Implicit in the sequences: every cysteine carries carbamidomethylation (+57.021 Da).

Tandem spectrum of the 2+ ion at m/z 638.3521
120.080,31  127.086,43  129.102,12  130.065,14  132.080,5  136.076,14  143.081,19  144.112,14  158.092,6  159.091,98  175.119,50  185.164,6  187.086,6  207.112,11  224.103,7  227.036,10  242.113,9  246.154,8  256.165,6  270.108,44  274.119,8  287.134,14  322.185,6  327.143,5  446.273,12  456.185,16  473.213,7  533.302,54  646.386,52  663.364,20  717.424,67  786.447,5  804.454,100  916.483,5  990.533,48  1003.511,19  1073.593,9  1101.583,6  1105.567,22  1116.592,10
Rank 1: (+43.01)-VLSNRPIMFR
Match probability: 90%
Modified residues: carbamylation on the N-terminus | Molecular formula: C56H94N18O14S | Theoretical neutral mass: 1274.6918 Da | Matched intensity: 21% | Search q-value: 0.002 | Organism: Homo sapiens | Order not fixed by the main ion series: S3-R5, P6-M8
Peak identities:
120.080,31(immonium F)  127.086,43(?)  129.102,12(?)  130.065,14(?)  132.080,5(?)  136.076,14(?)  143.081,19(b1+)  144.112,14(?)  158.092,6(y1-NH3+)  159.091,98(?)  175.119,50(y1+)  185.164,6(?)  187.086,6(?)  207.112,11(?)  224.103,7(?)  227.036,10(?)  242.113,9(?)  246.154,8(?)  256.165,6(b2+)  270.108,44(?)  274.119,8(?)  287.134,14(?)  322.185,6(y2+)  327.143,5(?)  446.273,12(?)  456.185,16(?)  473.213,7(?)  533.302,54(?)  646.386,52(?)  663.364,20(y5+)  717.424,67(?)  786.447,5(?)  804.454,100(?)  916.483,5(y7-NH3+)  990.533,48(?)  1003.511,19(y8-NH3+)  1073.593,9(a9+)  1101.583,6(b9+)  1105.567,22(?)  1116.592,10(y9-NH3+)

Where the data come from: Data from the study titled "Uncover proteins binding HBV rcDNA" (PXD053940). This one is from Homo sapiens. Host proteins taking part in repair of hepatitis B virus relaxed circular DNA into cccDNA were sought with an in vitro repair system. Streptavidin beads carrying biotinylated HBV rcDNA, or beads without rcDNA as control, were incubated with HepG2-NTCP-K7 cell extract, and the bound proteins were identified by mass spectrometry. Conditions of this sample: strain: HepG2-NTCP-K7; material: cell extract; time: 5 min; extract: streptavidin bead pull-down, urea elution. The digestion used trypsin. The fragmentation method was HCD, and the measurements were made on Orbitrap Exploris 480.